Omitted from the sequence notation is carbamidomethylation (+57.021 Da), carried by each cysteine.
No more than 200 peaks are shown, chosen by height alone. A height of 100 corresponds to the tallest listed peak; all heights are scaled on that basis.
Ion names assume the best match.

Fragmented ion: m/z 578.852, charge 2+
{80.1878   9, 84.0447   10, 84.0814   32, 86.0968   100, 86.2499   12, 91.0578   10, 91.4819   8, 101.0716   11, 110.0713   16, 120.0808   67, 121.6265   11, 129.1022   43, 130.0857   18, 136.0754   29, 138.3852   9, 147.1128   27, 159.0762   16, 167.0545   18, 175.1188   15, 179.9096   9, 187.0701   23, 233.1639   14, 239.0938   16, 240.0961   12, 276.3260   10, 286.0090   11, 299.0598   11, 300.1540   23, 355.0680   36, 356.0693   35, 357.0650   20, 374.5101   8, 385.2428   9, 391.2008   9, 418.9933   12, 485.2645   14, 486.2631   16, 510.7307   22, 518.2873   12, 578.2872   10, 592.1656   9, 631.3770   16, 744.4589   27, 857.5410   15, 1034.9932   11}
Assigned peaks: 147.1128 y1+ +K, 518.2873 y4+ +KQD, 631.3770 y5+ +L, 744.4589 y6+ +L, 857.5410 y7+ +I, 187.0701 b2+ +DA, 300.1540 b3+ +L, 129.1022 y1-H2O+, 130.0857 y1-NH3+, 159.0762 a2+, 84.0447 Imm-Q-NH3, 84.0814 Imm-K-NH3, 86.0968 Imm-L/I, 101.0716 Imm-Q
Assignment: DALILLKQDK [0.99]
Matched intensity: 43%; Bond coverage: 6 of 9; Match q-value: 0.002; Protein match: Uncharacterized protein (ASPBRDRAFT_180929, A0A1L9UGB3); Residues: 26-35

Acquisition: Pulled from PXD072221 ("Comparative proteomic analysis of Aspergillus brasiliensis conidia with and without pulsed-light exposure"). Biological source: Aspergillus brasiliensis CBS 101740. Sample conditions: strain: CBS 101740; material: conidia; treatment: pulsed light; dose: 1.24 J/cm2. Digestion of the proteins employed trypsin. The instrument was Q Exactive HF.